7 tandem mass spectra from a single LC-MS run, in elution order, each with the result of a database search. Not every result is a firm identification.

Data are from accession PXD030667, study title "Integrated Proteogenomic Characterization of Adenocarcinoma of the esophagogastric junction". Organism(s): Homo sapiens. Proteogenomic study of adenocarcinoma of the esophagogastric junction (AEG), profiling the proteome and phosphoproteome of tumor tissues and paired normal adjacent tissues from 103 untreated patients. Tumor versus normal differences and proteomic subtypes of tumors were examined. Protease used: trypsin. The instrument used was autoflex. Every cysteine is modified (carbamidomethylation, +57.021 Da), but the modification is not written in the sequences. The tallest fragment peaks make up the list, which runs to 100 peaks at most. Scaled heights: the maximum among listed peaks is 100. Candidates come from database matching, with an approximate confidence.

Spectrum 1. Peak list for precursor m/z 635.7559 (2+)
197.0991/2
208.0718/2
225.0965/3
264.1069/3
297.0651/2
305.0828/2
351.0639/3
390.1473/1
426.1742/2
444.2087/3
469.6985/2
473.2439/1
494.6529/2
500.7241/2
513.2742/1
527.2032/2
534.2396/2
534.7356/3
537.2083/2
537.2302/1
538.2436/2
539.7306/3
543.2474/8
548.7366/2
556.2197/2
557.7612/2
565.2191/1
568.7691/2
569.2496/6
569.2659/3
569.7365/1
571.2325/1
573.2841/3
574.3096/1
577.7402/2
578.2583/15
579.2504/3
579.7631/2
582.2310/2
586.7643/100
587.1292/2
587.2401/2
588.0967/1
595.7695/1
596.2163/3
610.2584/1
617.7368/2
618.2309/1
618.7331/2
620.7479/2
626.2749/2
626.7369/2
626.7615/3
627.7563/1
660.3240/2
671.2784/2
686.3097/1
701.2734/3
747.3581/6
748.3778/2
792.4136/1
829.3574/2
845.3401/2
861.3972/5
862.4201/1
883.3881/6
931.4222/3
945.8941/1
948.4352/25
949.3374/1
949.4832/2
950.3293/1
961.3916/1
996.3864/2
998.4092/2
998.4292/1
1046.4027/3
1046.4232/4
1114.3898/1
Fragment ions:
m/z 671.2784: y5
m/z 845.3401: y7
m/z 1046.4232: y9
m/z 225.0965: b2
m/z 426.1742: b4
m/z 701.2734: b7
m/z 660.3240: y6-H3PO4
m/z 747.3581: y7-H3PO4
m/z 861.3972: y8-H3PO4
m/z 948.4352: y9-H3PO4
m/z 543.2474: y10-H3PO4 2+
m/z 582.2310: b6-H2O
m/z 883.3881: b9-H3PO4
m/z 998.4092: b10-H3PO4
m/z 586.7643: precursor-H3PO4 2+
m/z 626.7615: precursor-H2O 2+
Candidate: SHSNSSTLS(ph)DR [fairly high, 90%]; else SHSNSST(ph)LSDR [very low, 5%]
Precursor error: -1.1 ppm
Matched intensity: 56%
Bonds covered: 4 of 10
Protein match: Ral GTPase-activating protein subunit alpha-2 (RALGAPA2, Q2PPJ7)
Location: 360-370
Observed mass: 1269.497 Da
Order not shown by the fragments: S1-H2, S3-N4, L8-R11

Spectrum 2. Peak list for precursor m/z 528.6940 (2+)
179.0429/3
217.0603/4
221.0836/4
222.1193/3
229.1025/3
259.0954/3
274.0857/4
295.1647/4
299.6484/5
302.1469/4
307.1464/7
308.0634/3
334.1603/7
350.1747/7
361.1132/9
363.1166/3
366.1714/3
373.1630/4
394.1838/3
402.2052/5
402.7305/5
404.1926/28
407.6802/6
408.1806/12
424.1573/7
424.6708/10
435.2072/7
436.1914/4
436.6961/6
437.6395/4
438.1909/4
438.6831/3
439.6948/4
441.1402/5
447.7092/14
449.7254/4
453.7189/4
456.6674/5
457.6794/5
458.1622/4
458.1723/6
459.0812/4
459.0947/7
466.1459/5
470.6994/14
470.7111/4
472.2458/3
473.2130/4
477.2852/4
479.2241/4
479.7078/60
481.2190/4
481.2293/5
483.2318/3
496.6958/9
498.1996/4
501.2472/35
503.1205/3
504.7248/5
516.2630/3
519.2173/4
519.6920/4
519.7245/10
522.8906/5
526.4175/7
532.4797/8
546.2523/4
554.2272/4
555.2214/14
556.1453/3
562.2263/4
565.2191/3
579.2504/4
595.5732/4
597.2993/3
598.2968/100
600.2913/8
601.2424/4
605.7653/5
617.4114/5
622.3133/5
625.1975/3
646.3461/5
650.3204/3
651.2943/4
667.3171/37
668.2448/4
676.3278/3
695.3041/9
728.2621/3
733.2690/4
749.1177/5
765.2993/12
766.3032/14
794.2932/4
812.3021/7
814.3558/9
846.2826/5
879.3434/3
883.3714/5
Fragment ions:
m/z 307.1464: y2
m/z 404.1926: y3
m/z 501.2472: y4
m/z 598.2968: y5
m/z 765.2993: y6
m/z 456.6674: y7 2+
m/z 459.0947: b4
m/z 556.1453: b5
m/z 667.3171: y6-H3PO4
m/z 334.1603: y6-H3PO4 2+
m/z 814.3558: y7-H3PO4
m/z 407.6802: y7-H3PO4 2+
m/z 424.6708: y7-CH4SO 2+
m/z 436.1914: y8-H3PO4 2+
m/z 274.0857: b3-H2O
m/z 361.1132: b4-H3PO4
m/z 458.1723: b5-H3PO4
m/z 555.2214: b6-H3PO4
m/z 812.3021: b8-H3PO4
m/z 846.2826: b8-CH4SO
m/z 479.7078: precursor-H3PO4 2+
m/z 496.6958: precursor-CH4SO 2+
m/z 519.6920: precursor-H2O 2+
Candidate: SGM(ox)S(ph)PPPCK [high, 99%]
Precursor error: -7.8 ppm
Matched intensity: 51%
Bonds covered: 6 of 8
Protein match: Epithelial splicing regulatory protein 2 (ESRP2, Q9H6T0)
Location: 570-578
Observed mass: 1055.373 Da
Order not shown by the fragments: S1-G2, C8-K9

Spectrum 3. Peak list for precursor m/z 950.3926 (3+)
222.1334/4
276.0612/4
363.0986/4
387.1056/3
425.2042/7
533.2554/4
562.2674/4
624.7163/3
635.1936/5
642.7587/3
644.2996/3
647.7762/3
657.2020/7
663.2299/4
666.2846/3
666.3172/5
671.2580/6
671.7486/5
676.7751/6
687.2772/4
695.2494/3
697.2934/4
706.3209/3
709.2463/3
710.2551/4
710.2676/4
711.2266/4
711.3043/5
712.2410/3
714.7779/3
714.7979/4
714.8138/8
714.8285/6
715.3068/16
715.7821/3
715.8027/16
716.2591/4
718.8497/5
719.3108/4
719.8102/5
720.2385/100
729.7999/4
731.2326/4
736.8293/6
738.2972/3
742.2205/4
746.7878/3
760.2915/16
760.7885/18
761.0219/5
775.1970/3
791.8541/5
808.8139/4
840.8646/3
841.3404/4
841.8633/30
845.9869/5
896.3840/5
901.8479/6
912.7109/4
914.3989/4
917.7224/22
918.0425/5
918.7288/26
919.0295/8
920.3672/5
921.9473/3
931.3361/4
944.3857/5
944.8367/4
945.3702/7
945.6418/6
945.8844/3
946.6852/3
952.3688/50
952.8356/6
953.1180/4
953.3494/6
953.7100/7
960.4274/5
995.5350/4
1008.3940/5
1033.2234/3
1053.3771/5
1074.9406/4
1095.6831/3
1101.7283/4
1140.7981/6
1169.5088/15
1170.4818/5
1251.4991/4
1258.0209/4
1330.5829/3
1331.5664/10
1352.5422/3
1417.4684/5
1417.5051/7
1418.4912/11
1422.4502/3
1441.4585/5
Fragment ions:
m/z 533.2554: y4
m/z 960.4274: y8
m/z 1330.5829: y12
m/z 1074.9406: y19 2+
m/z 760.2915: b14 2+
m/z 808.8139: b15 2+
m/z 901.8479: b17 2+
m/z 945.3702: b18 2+
m/z 644.2996: y5-NH3
m/z 706.3209: y13-H2O 2+
m/z 711.3043: b14-H3PO4 2+
m/z 896.3840: b18-H3PO4 2+
m/z 917.7224: precursor-H3PO4 3+
m/z 944.3857: precursor-H2O 3+
m/z 760.7885: b14 2+ M+1
Candidate: RGGGDEESGEHT(ph)QVPADSPDSQEEQK [low, 45%]; else RGGGDEES(ph)GEHTQVPADSPDSQEEQK [very low, 15%]
Observed mass: 2848.156 Da

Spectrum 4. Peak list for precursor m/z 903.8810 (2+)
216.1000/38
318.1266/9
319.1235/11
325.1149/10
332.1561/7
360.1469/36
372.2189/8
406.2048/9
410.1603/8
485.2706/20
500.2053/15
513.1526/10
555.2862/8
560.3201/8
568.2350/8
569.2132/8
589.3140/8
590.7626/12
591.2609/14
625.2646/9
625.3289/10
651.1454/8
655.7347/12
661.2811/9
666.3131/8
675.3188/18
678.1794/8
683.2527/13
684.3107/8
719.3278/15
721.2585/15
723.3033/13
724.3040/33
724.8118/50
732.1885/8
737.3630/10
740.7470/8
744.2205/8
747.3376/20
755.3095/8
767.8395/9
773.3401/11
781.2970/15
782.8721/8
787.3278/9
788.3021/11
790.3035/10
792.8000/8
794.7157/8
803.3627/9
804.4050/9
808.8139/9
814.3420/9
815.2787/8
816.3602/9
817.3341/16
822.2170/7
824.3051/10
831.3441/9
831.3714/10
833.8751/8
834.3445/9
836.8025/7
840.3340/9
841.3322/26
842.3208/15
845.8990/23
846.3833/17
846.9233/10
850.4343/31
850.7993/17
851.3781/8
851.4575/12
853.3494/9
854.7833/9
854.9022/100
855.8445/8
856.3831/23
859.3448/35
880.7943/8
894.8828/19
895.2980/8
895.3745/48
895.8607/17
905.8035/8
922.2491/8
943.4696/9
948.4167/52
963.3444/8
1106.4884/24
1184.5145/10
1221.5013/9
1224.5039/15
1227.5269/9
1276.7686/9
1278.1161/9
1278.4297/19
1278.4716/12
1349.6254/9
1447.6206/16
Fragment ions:
m/z 485.2706: y5
m/z 723.3033: y7
m/z 851.3781: y8
m/z 948.4167: y9
m/z 1106.4884: y11
m/z 1221.5013: y12
m/z 1447.6206: y14
m/z 724.3040: y14 2+
m/z 767.8395: y15 2+
m/z 216.1000: b2
m/z 360.1469: b4
m/z 788.3021: b8
m/z 859.3448: b9
m/z 625.3289: y7-H3PO4
m/z 834.3445: y8-NH3
m/z 850.4343: y9-H3PO4
m/z 1349.6254: y14-H3PO4
m/z 675.3188: y14-H3PO4 2+
m/z 747.3376: y16-H3PO4 2+
m/z 787.3278: y16-H2O 2+
m/z 568.2350: b6-H2O
m/z 569.2132: b6-NH3
m/z 683.2527: b7-H2O
m/z 841.3322: b9-H2O
m/z 842.3208: b9-NH3
m/z 1224.5039: b13-H3PO4
m/z 332.1561: a4
m/z 831.3441: a9
m/z 854.9022: precursor-H3PO4 2+
m/z 894.8828: precursor-H2O 2+
m/z 895.3745: precursor-NH3 2+
m/z 724.8118: y14 2+ M+1
Candidate: SQGSPEDSAPQAS(ph)PGPSK [high, 98%]
Precursor error: +0.3 ppm
Matched intensity: 51%
Bonds covered: 10 of 17
Protein match: GEM-interacting protein (GMIP, Q9P107)
Location: 231-248
Observed mass: 1805.747 Da
Order not shown by the fragments: S1-Q2, P5-E6, A12-S13, P14-K18

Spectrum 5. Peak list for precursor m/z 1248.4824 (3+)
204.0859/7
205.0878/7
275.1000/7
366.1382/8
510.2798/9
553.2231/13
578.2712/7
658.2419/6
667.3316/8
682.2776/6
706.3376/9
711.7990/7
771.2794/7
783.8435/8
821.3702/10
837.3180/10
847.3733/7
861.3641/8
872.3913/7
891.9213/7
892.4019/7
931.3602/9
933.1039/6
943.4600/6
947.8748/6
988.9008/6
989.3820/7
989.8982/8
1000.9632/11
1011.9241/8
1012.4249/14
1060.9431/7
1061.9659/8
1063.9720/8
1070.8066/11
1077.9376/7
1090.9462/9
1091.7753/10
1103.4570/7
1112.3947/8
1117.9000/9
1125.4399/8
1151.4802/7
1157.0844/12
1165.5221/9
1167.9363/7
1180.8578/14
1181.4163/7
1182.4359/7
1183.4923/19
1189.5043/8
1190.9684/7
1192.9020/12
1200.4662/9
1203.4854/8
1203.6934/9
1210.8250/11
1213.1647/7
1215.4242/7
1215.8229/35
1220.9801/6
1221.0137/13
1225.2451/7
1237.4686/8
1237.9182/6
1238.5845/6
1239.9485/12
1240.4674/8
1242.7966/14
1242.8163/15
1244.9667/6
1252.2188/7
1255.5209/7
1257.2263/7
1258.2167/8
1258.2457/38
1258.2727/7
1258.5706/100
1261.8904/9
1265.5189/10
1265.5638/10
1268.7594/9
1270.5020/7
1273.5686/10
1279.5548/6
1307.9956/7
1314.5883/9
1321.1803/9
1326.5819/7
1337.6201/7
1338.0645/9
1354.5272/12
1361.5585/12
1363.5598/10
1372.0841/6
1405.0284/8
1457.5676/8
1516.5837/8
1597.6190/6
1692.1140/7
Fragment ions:
m/z 578.2712: y6
m/z 706.3376: y7
m/z 821.3702: y8
m/z 1265.5189: y12
m/z 510.2798: b4
m/z 1237.4686: b10
m/z 931.3602: b15 2+
m/z 988.9008: b16 2+
m/z 1117.9000: b18 2+
m/z 1182.4359: b19 2+
m/z 1239.9485: b20 2+
m/z 1181.4163: y21-NH3 2+
m/z 1244.9667: y22-H2O 2+
m/z 1190.9684: b20-H3PO4 2+
m/z 1255.5209: b21-H3PO4 2+
m/z 1215.8229: precursor-H3PO4 3+
m/z 1242.7966: precursor-NH3 3+
Candidate: FKPHPS(ph)NMMSKLS(ph)SEDEEEDEAEDDQSEASGK [very low, 25%]; else FKPHPSNMMSKLS(ph)S(ph)EDEEEDEAEDDQSEASGK [very low, 15%]; else FKPHPSNMMS(ph)KLS(ph)SEDEEEDEAEDDQSEASGK [very low, 15%]; else FKPHPS(ph)NMMSKLSS(ph)EDEEEDEAEDDQSEASGK [very low, 15%]
Observed mass: 3742.425 Da

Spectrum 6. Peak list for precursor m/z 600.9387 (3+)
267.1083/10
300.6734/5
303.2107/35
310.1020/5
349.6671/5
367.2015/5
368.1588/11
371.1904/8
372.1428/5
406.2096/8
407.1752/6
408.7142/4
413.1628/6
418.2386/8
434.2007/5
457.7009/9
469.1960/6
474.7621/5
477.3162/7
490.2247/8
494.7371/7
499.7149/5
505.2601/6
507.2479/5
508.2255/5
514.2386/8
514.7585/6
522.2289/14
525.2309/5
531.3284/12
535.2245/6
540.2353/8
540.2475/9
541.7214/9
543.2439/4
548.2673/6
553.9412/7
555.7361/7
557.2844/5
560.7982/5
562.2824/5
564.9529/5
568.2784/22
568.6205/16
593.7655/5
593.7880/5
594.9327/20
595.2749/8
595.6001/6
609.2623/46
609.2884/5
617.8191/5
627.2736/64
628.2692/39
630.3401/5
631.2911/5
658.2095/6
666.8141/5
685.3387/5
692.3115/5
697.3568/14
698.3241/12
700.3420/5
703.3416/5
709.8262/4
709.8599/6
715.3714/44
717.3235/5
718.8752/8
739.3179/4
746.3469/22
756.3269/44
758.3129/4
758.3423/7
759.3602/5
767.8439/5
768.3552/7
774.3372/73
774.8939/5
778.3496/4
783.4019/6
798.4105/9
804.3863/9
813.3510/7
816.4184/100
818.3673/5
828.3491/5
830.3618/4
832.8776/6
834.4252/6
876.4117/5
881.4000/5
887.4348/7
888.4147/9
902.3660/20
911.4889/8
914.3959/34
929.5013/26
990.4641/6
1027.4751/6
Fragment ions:
m/z 303.2107: y2
m/z 418.2386: y3
m/z 531.3284: y4
m/z 698.3241: y5
m/z 349.6671: y5 2+
m/z 813.3510: y6
m/z 407.1752: y6 2+
m/z 914.3959: y7
m/z 457.7009: y7 2+
m/z 1027.4751: y8
m/z 514.2386: y8 2+
m/z 631.2911: y10 2+
m/z 666.8141: y11 2+
m/z 717.3235: y12 2+
m/z 267.1083: b2
m/z 368.1588: b3
m/z 469.1960: b4
m/z 540.2353: b5
m/z 627.2736: b6
m/z 774.3372: b7
m/z 887.4348: b8
m/z 494.7371: b9 2+
m/z 300.6734: y5-H3PO4 2+
m/z 715.3714: y6-H3PO4
m/z 816.4184: y7-H3PO4
m/z 408.7142: y7-H3PO4 2+
m/z 929.5013: y8-H3PO4
m/z 617.8191: y11-H3PO4 2+
m/z 718.8752: y13-H3PO4 2+
m/z 759.3602: y13-NH3 2+
m/z 783.4019: y14-H3PO4 2+
m/z 522.2289: b5-H2O
m/z 609.2623: b6-H2O
m/z 756.3269: b7-H2O
m/z 543.2439: b10-H2O 2+
m/z 746.3469: a7
m/z 568.2784: precursor-H3PO4 3+
m/z 594.9327: precursor-H2O 3+
m/z 595.2749: precursor-NH3 3+
Candidate: HETTASFLTDS(ph)LDKR [high, 99%]
Precursor error: -8.2 ppm
Matched intensity: 63%
Bonds covered: 12 of 14
Protein match: A-kinase anchor protein 10, mitochondrial (AKAP10, O43572)
Location: 192-206
Observed mass: 1799.794 Da
Order not shown by the fragments: H1-E2, K14-R15

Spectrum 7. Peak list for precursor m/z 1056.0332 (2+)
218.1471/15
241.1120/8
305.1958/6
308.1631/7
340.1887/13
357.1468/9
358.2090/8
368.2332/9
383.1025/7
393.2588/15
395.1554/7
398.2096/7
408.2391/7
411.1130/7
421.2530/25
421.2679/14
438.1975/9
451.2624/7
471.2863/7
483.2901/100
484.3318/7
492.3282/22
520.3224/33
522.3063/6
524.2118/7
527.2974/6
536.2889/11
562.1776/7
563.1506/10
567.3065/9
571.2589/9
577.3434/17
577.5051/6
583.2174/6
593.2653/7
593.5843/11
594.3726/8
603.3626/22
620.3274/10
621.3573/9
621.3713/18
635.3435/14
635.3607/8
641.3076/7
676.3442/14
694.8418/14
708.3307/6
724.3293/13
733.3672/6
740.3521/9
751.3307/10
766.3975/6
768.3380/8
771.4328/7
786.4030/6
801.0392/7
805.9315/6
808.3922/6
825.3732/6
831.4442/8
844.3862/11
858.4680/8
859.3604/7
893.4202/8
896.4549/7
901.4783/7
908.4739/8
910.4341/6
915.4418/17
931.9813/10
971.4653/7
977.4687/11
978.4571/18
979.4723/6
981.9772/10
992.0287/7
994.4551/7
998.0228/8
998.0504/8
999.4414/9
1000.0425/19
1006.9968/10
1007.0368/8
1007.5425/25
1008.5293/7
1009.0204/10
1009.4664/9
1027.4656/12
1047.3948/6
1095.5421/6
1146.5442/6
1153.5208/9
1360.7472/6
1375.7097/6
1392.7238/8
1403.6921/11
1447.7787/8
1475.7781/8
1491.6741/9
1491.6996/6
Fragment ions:
m/z 218.1471: y2
m/z 483.2901: y5
m/z 751.3307: y7
m/z 978.4571: y9
m/z 421.2530: b4
m/z 520.3224: b5
m/z 621.3713: b6
m/z 567.3065: b11 2+
m/z 1360.7472: b13
m/z 1447.7787: b14
m/z 1392.7238: y14-H3PO4
m/z 603.3626: b6-H2O
m/z 901.4783: b9-H2O
m/z 393.2588: a4
m/z 492.3282: a5
m/z 1007.0368: precursor-H3PO4 2+
m/z 451.2624: LHVT internal
Candidate: LGLHVTPSNVDQVST(ph)PPAAK [low, 60%]; else LGLHVTPSNVDQVS(ph)TPPAAK [very low, 25%]
Protein match: Bromodomain adjacent to zinc finger domain protein 1A (BAZ1A, Q9NRL2)
Location: 1533-1552
Observed mass: 2110.052 Da